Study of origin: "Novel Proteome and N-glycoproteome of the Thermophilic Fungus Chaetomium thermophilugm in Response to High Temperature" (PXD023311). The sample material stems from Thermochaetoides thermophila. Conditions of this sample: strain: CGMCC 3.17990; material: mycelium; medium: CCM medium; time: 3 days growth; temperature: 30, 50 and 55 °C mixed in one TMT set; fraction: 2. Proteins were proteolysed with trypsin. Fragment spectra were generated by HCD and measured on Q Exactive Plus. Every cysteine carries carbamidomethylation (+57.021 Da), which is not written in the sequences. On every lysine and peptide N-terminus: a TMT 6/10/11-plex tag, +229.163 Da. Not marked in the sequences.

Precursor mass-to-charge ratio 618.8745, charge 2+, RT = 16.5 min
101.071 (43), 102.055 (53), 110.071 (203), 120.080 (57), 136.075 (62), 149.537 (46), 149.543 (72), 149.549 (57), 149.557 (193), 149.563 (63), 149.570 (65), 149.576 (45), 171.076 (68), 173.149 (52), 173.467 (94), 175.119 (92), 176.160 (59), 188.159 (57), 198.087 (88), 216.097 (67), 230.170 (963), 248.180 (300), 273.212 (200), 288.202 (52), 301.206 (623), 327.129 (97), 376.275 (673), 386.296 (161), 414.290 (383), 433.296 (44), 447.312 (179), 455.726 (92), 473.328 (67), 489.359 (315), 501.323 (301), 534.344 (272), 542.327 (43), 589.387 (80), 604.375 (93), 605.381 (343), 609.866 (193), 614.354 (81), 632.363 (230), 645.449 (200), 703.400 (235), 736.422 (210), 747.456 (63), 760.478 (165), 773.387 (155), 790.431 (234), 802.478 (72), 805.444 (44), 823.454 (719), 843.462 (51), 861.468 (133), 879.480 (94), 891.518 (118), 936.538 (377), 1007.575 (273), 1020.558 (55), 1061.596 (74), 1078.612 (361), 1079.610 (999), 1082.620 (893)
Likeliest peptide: AISMASAK (0.99)
Modified residues: only the fixed ones; Monoisotopic mass: 1235.7313 Da; Error: +2.5 ppm; Matched intensity: 52%; Organism: Chaetomium thermophilum; Neutral mass: 1235.734 Da; Residues the ladder does not order: none
Marked peaks: 376.275 = y1, 447.312 = y2, 534.344 = y3, 605.381 = y4, 736.422 = y5, 823.454 = y6, 936.538 = y7, 301.206 = b1, 414.290 = b2, 501.323 = b3, 632.363 = b4, 703.400 = b5, 790.431 = b6, 861.468 = b7, 805.444 = y6-H2O, 614.354 = b4-H2O, 843.462 = b7-H2O, 273.212 = a1, 386.296 = a2, 473.328 = a3, 609.866 = precursor-H2O²⁺, 230.170 = intact tag